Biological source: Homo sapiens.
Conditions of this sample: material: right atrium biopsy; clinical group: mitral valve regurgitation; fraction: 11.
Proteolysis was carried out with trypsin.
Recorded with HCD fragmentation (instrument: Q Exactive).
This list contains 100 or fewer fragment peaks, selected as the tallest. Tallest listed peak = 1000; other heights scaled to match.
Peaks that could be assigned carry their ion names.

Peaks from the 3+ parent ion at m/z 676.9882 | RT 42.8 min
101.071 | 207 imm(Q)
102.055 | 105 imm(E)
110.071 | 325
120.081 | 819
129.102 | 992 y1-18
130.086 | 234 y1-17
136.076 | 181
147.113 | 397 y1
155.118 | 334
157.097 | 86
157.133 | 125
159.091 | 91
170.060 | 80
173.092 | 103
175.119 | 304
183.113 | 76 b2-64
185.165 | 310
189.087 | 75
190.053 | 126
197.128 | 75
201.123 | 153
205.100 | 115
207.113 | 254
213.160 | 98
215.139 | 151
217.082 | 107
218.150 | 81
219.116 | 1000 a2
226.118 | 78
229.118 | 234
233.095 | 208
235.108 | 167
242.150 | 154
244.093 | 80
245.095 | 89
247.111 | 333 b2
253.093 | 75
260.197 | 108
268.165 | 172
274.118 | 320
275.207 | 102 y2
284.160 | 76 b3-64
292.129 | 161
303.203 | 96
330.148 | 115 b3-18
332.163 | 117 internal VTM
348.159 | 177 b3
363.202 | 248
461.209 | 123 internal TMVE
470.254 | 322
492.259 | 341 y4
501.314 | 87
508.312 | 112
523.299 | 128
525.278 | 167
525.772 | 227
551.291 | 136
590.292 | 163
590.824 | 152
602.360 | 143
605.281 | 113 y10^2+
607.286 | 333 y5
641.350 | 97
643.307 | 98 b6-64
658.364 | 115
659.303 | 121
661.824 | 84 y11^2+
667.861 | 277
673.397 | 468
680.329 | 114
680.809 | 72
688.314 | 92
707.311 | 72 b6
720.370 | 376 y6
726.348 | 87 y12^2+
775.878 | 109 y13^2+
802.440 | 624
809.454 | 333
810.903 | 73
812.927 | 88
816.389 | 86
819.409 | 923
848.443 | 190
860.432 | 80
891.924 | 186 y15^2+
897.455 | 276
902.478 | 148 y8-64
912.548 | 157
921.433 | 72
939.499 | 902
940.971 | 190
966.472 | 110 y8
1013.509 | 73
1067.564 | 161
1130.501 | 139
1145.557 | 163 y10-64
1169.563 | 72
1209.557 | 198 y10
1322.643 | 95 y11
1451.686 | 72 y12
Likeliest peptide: M(+15.99)VTMVEIDQM(+15.99)VIDGC(+57.02)KK - firm
Mods: oxidation on M1, oxidation on M10 and carbamidomethylation on C15
Formula: C83H145N21O29S4
Precursor error: +1.4 ppm
Measured neutral mass: 2027.943 Da